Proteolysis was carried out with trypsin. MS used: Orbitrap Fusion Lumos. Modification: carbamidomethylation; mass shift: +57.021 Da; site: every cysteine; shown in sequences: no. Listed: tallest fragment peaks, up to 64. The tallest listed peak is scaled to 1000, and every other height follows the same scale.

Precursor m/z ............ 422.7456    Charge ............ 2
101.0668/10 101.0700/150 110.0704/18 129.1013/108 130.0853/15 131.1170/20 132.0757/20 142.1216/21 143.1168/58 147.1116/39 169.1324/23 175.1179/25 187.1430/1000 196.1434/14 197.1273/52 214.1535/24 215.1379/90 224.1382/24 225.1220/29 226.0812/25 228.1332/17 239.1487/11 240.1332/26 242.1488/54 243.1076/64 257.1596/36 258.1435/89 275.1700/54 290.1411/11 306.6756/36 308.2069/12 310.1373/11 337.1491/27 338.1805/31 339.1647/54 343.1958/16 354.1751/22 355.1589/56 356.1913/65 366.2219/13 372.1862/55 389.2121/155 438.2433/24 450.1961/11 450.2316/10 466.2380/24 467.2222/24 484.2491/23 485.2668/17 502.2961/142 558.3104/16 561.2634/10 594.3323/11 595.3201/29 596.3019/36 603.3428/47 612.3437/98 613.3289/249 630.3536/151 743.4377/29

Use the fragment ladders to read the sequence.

Precursor m/z 422.7456, charge 2+, neutral mass 843.477 Da.

Here is the y series, read from the C-terminus and starting from water plus a proton (19.018):
y1 147.1116: +128.0938 = K
y2 275.1700: +128.0584 = Q
y3 389.2121: +114.0421 = N
y4 502.2961: +113.0840 = L/I
y5 630.3536: +128.0575 = Q
y6 743.4377: +113.0841 = L/I
Going from the last y ion to the whole peptide (MH+): 101.05 = T

The b ladder begins at 1.007 (a proton) and is read from the N-terminus:
b2 215.1379: +214.1306 = a gap that may be L/I + T (this step gives no order)
b3 343.1958: +128.0579 = Q

Match = TLQLNQK, mass (calc.) = 843.481 Da. The masses do not tell L from I, so that choice is not read from the ladders.

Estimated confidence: very high
Peaks accounted for:
187.14  a2
613.33  y5-NH3
389.21  y3
630.35  y5
101.07  Q immonium
502.30  y4
129.10  y1-H2O
215.14  b2
258.14  y2-NH3
356.19  int QLN
243.11  int NQ
372.19  y3-NH3
242.15  int LQ
275.17  y2
197.13  b2-H2O
147.11  y1
257.16  y2-H2O
743.44  y6
214.15  int LQ-CO
484.25  int QLNQ
228.13  int LN
485.27  y4-NH3
343.20  b3
130.09  y1-NH3